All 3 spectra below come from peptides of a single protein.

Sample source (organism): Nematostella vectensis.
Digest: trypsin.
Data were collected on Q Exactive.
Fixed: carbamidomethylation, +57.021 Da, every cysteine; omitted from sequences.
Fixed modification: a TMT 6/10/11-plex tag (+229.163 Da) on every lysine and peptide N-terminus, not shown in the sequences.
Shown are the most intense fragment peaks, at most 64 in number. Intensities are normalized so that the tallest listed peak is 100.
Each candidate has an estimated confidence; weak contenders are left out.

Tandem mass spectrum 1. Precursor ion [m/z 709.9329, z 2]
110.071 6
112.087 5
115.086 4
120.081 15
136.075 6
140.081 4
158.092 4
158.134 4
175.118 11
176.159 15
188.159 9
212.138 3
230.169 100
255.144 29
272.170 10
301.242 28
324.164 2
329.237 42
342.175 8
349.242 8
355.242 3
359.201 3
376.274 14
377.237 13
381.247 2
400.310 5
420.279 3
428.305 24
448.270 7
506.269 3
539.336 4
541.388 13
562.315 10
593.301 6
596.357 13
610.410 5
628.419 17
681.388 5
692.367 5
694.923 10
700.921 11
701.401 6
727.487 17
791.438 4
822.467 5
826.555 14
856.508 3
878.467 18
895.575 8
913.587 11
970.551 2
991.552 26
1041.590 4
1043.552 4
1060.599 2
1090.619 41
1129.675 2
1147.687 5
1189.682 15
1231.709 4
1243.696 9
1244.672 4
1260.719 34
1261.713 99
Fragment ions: {"immonium R-NH3": 112.087, "immonium F": 120.081, "y1-NH3+": 158.092, "y1+": 175.118, "whole tag": 230.169, "y2-NH3+": 255.144, "y2+": 272.170, "a1+": 301.242, "b1+": 329.237, "y3-NH3+": 342.175, "y3+": 359.201, "a2+": 400.310, "b2+": 428.305, "y4+": 506.269, "b3+": 541.388, "y5+": 593.301, "b4-H2O+": 610.410, "b4+": 628.419, "y6+": 692.367, "precursor-H2O++": 700.921, "b5+": 727.487, "y7+": 791.438, "b6+": 826.555, "y8+": 878.467, "b7-H2O+": 895.575, "b7+": 913.587, "y9+": 991.552, "y10+": 1090.619, "b9-H2O+": 1129.675, "b9+": 1147.687}
Putative peptide: VVLSVVSFSPR
Posterior probability: 0.99

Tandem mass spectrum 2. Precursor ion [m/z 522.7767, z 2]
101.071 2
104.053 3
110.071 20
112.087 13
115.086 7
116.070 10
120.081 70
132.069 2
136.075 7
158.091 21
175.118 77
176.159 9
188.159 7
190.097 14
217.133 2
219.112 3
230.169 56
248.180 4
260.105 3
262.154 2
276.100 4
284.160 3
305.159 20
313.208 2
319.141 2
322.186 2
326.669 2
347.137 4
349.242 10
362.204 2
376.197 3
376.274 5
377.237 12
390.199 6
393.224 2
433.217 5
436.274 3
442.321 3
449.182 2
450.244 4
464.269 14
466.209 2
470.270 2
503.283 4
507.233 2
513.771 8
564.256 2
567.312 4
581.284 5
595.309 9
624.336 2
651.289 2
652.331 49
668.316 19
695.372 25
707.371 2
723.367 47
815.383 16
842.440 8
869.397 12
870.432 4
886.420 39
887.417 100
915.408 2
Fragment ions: {"immonium M": 104.053, "immonium R-NH3": 112.087, "immonium F": 120.081, "y1-NH3+": 158.091, "y1+": 175.118, "int AF": 219.112, "whole tag": 230.169, "int MGA": 260.105, "int SMG": 276.100, "y2-NH3+": 305.159, "y2+": 322.186, "int SMGA": 347.137, "a1+": 349.242, "y3-NH3+": 376.197, "b1+": 377.237, "y3+": 393.224, "y4-NH3+": 433.217, "a2+": 436.274, "y4+": 450.244, "b2+": 464.269, "precursor-H2O++": 513.771, "y5-NH3+": 564.256, "a3+": 567.312, "y5+": 581.284, "b3+": 595.309, "a4+": 624.336, "y6-NH3+": 651.289, "b4+": 652.331, "y6+": 668.316, "a5+": 695.372, "b5+": 723.367, "a6+": 842.440, "b6+": 870.432}
Putative peptide: FSMGAFR
Posterior probability: 0.99

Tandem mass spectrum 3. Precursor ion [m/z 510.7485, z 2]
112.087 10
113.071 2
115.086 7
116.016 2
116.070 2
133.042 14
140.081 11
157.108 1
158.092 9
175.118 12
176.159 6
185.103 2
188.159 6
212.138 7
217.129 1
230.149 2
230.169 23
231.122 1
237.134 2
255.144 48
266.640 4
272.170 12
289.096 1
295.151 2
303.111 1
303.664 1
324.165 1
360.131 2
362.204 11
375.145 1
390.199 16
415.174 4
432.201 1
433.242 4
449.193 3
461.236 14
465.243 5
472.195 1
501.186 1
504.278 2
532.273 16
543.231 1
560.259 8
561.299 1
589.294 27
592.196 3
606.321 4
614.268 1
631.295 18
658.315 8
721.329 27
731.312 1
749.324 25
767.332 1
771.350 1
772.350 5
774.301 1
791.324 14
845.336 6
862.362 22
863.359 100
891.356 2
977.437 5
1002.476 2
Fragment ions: {"immonium R-NH3": 112.087, "immonium C(cam)": 133.042, "y1-H2O+": 157.108, "y1-NH3+": 158.092, "y1+": 175.118, "whole tag": 230.169, "y2-NH3+": 255.144, "y2+": 272.170, "int AGC": 289.096, "int AAGC": 360.131, "a1+": 362.204, "b1+": 390.199, "y3-NH3+": 415.174, "y3+": 432.201, "a2+": 433.242, "b2+": 461.236, "y4-NH3+": 472.195, "a3+": 504.278, "b3+": 532.273, "y5-NH3+": 543.231, "y5+": 560.259, "a4+": 561.299, "b4+": 589.294, "y6-NH3+": 614.268, "y6+": 631.295, "a5+": 721.329, "b5-H2O+": 731.312, "b5+": 749.324}
Putative peptide: CAAGCPR
Posterior probability: 0.99

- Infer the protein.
  ZP domain-containing protein (NEMVEDRAFT_v1g245496, A7SIJ9).

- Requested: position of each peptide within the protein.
  VVLSVVSFSPR (145-155), FSMGAFR (256-262), CAAGCPR (288-294).

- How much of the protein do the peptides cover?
  6% of the sequence (25 out of 385 residues).